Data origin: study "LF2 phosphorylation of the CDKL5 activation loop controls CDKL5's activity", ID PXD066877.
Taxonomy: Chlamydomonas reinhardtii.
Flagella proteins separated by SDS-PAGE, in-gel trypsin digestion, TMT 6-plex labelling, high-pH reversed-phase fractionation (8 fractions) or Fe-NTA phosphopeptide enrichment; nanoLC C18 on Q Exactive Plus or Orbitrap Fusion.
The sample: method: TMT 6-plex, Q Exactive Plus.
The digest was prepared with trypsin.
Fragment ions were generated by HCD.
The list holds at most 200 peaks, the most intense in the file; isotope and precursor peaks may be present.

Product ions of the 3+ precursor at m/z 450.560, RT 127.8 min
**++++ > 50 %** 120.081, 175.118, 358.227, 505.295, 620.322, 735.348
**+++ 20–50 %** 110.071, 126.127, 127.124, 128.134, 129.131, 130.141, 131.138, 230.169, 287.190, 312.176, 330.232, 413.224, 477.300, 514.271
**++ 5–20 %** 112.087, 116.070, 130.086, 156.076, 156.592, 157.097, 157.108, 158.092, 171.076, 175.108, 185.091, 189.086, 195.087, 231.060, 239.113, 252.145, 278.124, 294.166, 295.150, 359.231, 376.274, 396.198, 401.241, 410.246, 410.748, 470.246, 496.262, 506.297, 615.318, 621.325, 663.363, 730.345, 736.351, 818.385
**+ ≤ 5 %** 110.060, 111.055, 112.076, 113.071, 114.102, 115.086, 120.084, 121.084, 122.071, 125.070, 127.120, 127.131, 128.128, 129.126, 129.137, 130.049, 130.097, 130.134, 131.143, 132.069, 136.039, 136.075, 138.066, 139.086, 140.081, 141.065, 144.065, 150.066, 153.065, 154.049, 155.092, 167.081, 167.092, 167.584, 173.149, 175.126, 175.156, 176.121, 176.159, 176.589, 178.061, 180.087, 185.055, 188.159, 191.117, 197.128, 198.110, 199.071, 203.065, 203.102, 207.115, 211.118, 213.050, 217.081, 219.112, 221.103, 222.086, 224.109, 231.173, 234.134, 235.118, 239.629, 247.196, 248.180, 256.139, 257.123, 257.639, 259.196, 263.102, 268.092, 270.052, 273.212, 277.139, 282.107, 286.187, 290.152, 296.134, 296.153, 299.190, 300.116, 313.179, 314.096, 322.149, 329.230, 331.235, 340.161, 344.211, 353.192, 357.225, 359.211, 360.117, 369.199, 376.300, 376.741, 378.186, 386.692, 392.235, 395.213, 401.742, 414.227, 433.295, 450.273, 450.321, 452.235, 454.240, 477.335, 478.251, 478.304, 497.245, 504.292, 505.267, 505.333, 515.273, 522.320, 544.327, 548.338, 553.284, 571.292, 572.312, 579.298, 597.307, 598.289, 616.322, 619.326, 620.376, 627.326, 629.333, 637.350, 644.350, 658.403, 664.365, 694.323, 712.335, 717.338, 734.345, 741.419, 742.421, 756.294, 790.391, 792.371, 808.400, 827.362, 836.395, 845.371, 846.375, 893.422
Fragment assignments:
| m/z | ion |
|---|---|
| 175.118 | y1 |
| 312.176 | y2 |
| 156.592 | y2²⁺ |
| 413.224 | y3 |
| 207.115 | y3²⁺ |
| 514.271 | y4 |
| 257.639 | y4²⁺ |
| 615.318 | y5 |
| 730.345 | y6 |
| 845.371 | y7 |
| 287.190 | b1 |
| 358.227 | b2 |
| 505.295 | b3 |
| 620.322 | b4 |
| 735.348 | b5 |
| 836.395 | b6 |
| 157.108 | y1-H2O |
| 158.092 | y1-NH3 |
| 294.166 | y2-H2O |
| 295.150 | y2-NH3 |
| 395.213 | y3-H2O |
| 396.198 | y3-NH3 |
| 198.110 | y3-H2O²⁺ |
| 496.262 | y4-H2O |
| 497.245 | y4-NH3 |
| 597.307 | y5-H2O |
| 598.289 | y5-NH3 |
| 712.335 | y6-H2O |
| 827.362 | y7-H2O |
| 717.338 | b5-H2O |
| 818.385 | b6-H2O |
| 259.196 | a1 |
| 330.232 | a2 |
| 477.300 | a3 |
| 808.400 | a6 |
| 175.108 | TT-CO internal |
| 185.091 | TT-H2O internal |
| 189.086 | DT-CO internal |
| 191.117 | AF-CO internal |
| 199.071 | DT-H2O internal |
| 203.065 | DD-CO internal |
| 203.102 | TT internal |
| 211.118 | TH-CO internal |
| 217.081 | DT internal |
| 219.112 | AF internal |
| 221.103 | TH-H2O internal |
| 231.060 | DD internal |
| 239.113 | TH internal |
| 263.102 | FD internal |
| 322.149 | TTH-H2O internal |
| 340.161 | TTH internal |
| 110.071 | immonium H |
| 112.087 | immonium R-NH3 |
| 120.081 | immonium F |
| 230.169 | whole tag |
| 126.127 | reporter |
| 127.120 | reporter |
| 127.124 | reporter |
| 127.131 | reporter |
| 128.128 | reporter |
| 128.134 | reporter |
| 129.126 | reporter |
| 129.131 | reporter |
| 129.137 | reporter |
| 130.134 | reporter |
| 130.141 | reporter |
| 131.138 | reporter |
| 131.143 | reporter |
| 121.084 | immonium F+i |
| 176.121 | y1+i |
| 231.173 | whole tag+i |
| 296.153 | y2-NH3+i |
| 313.179 | y2+i |
| 331.235 | a2+i |
| 359.231 | b2+i |
| 414.227 | y3+i |
| 478.304 | a3+i |
| 506.297 | b3+i |
| 515.273 | y4+i |
| 616.322 | y5+i |
| 621.325 | b4+i |
| 736.351 | b5+i |
| 846.375 | y7+i |
Likeliest peptide: [+229.1629]-GAFDDTTTHR (prob. 0.99)
Formula: C54[13C]4H89N16[15N]O20
Calculated mass: 1348.6574 Da
Share of listed intensity explained: 80%
Cleavages seen: 9 of 9
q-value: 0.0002
Protein match: Uncharacterized protein (CHLRE_06g278194v5, A8J907)
Residues: 204-213
Taxon: Chlamydomonas reinhardtii
Stretches of unproven order: none